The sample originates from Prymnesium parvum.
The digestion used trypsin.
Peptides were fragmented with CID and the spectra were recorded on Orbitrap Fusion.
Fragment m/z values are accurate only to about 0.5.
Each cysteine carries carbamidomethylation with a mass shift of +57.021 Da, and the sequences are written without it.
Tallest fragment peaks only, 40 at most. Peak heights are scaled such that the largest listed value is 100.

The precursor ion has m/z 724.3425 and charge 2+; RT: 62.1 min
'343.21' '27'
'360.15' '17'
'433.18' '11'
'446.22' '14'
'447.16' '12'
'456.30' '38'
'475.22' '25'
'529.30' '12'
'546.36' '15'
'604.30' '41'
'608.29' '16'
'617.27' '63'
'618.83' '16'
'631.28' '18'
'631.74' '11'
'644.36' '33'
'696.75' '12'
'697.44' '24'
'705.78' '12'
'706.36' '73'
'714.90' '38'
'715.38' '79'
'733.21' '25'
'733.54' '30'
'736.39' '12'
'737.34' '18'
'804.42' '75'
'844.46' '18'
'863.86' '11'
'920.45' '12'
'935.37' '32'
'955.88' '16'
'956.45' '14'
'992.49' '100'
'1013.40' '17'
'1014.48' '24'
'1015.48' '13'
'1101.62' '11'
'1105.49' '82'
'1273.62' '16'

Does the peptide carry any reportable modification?
Nope.

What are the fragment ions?
y3 360.15
y4 475.22
y5 604.30
y6 733.54
y7 804.42
y8 935.37
y9 992.49
y10 1105.49
y11 2+ 617.27
b3 343.21
b4 456.30
b6 644.36
b8 844.46
b12 1273.62
y11-H2O 2+ 608.29
b7-H2O 697.44
b9-NH3 956.45
parent-H2O 2+ 714.90

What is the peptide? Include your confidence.
TLQLGMAEEDGQR (prob. 99%)

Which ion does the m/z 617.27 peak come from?
m/z: 617.27 | Ion: y11 2+ | Description: the last 11 residues (QLGMAEEDGQR), charge 2+